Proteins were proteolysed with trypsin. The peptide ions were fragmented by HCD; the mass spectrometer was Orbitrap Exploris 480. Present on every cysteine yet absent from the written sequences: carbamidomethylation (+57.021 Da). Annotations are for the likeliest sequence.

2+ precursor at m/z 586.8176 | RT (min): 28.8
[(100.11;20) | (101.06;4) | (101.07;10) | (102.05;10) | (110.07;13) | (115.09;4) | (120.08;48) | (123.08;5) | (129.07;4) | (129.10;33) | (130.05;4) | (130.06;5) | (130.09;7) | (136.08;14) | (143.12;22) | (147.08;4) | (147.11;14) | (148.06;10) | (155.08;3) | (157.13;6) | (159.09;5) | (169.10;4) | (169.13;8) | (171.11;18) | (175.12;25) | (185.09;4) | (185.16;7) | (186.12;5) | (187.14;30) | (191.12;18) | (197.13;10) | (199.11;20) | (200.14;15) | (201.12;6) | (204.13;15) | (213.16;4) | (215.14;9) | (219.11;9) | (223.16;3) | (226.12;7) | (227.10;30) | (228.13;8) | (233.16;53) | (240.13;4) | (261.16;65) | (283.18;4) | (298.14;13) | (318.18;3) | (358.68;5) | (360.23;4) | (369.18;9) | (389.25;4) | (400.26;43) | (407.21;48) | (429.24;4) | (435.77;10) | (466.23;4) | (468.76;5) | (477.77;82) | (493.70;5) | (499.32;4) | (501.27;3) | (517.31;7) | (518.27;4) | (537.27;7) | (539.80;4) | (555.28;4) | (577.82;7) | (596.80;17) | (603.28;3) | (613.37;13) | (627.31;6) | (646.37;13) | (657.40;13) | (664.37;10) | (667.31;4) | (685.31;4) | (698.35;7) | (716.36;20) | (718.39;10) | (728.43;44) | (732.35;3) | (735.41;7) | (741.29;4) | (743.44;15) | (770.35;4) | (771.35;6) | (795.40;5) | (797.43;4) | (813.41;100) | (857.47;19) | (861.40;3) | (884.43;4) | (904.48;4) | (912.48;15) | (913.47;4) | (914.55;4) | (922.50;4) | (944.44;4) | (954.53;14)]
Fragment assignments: 120.08 imm(F); 129.10 y1-H2O+; 130.09 y1-NH3+; 147.11 y1+; 186.12 y2-H2O+; 191.12 a2+; 204.13 y2+; 219.11 b2+; 298.14 internal APQ(deam); 369.18 internal APQ(deam)A; 400.26 y4+; 429.24 y9++; 468.76 y10-H2O++; 477.77 y10++; 499.32 y5+; 555.28 internal PQ(deam)AASV; 657.40 y7+; 728.43 y8+; 857.47 y9+; 954.53 y10+
Peptide call: FAPQ(deam)AASVPVGK
Confidence: almost certain
Error: -2.6 ppm
Matched intensity: 31%
Bonds covered: 8 of 11
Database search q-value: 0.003
Order taken from the database: F1-A2, A6-S7, P9-V10